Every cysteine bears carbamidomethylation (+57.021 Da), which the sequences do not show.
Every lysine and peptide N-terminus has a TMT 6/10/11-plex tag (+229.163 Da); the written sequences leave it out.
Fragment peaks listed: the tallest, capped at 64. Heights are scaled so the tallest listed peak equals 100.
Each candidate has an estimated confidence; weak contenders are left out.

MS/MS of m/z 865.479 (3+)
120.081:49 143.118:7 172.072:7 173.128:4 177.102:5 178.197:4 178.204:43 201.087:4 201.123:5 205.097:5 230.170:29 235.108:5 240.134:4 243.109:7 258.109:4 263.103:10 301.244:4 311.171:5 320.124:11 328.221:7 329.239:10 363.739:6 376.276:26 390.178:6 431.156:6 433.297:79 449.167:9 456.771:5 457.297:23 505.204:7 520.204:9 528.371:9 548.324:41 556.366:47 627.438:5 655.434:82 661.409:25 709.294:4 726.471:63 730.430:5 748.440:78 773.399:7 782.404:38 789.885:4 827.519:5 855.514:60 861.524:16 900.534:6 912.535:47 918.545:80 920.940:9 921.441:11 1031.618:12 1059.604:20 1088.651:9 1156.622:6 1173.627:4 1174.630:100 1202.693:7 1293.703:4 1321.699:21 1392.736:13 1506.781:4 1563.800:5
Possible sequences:
- VQVVAEGFDFANGIGISLDGK | confident, 99%
Modifications: only the fixed ones; Elemental formula: C112[13C]8H190N26[15N]2O35; Monoisotopic mass: 2593.4157 Da; Bond coverage: 20 of 20; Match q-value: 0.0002; Source protein: Serum paraoxonase/arylesterase 1 (Pon1, P52430); Residues: 213-233; Order not shown by the fragments: none
Peak assignments: 120.08 (immonium F), 172.07 (NG internal), 173.13 (IS-CO internal), 177.10 (GF-CO internal), 201.09 (AE internal), 201.12 (IS internal), 205.10 (GF internal), 230.17 (intact tag), 235.11 (FD-CO internal), 243.11 (ANG internal), 258.11 (AEG internal), 263.10 (FD internal), 301.24 (a1), 320.12 (GFD internal), 329.24 (b1), 376.28 (y1), 390.18 (FANG internal), 433.30 (y2), 449.17 (EGFD internal), 457.30 (b2), 528.37 (a3), 548.32 (y3), 556.37 (b3), 627.44 (a4), 655.43 (b4), 661.41 (y4), 726.47 (b5), 730.43 (y5-H2O), 748.44 (y5), 827.52 (a6), 855.51 (b6), 861.52 (y6), 900.53 (y7-H2O), 912.54 (b7), 918.55 (y7), 1059.60 (b8), 1088.65 (y9), 1156.62 (b9-H2O), 1174.63 (b9), 1202.69 (y10), 1293.70 (a10), 1321.70 (b10), 1392.74 (b11), 1506.78 (b12), 1563.80 (b13)

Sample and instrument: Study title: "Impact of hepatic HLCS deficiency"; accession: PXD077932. Derived from Mus musculus. Recorded for this sample: run type: fraction series; material: liver; genotype: Hlcs floxed; time: 24 h fasted; tmt mix: eGFP-injected control and iCre-injected Hlcs liver knockout; fraction: 10. Proteolysis: trypsin. Acquisition details: instrument Orbitrap Fusion Lumos, fragmentation HCD.